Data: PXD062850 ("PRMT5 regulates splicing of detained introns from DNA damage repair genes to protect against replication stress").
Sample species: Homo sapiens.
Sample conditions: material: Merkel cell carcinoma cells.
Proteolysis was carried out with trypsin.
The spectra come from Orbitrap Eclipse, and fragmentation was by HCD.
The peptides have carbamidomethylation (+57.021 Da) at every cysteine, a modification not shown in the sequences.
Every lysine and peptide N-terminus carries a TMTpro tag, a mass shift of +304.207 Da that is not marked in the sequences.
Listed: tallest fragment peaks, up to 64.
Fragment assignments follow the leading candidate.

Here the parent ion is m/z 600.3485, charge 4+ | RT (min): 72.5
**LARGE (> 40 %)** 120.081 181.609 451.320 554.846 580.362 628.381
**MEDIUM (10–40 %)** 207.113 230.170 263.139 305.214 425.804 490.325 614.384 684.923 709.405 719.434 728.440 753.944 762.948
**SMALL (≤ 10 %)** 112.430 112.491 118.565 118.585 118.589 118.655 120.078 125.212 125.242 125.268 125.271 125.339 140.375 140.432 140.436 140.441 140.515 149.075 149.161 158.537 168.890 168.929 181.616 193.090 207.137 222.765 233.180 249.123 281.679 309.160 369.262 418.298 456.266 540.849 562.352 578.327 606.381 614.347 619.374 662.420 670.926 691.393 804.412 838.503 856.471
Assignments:
451.320 → y1 +K
580.362 → y2 +E
709.405 → y3 +E
856.471 → y4 +F
369.262 → b1²⁺ +K
425.804 → b2²⁺ +I
490.325 → b3²⁺ +E
554.846 → b4²⁺ +E
628.381 → b5²⁺ +F
684.923 → b6²⁺ +L
728.440 → b7²⁺ +S
562.352 → y2-H2O
281.679 → y2-H2O²⁺
691.393 → y3-H2O
619.374 → b5-H2O²⁺
719.434 → b7-H2O²⁺
762.948 → b8-H2O²⁺
120.081 → immonium F
305.214 → whole tag
Top candidate: KIEEFLSSFEEK (confident)
Formula: C92[13C]21H179N17[15N]6O32 | Calculated mass: 2397.3613 Da | Precursor mass error: +1.5 ppm | Explained intensity: 61% | Protein match: Nardilysin (NRDC, O43847) | Protein positions: 994-1005 | Organism: Homo sapiens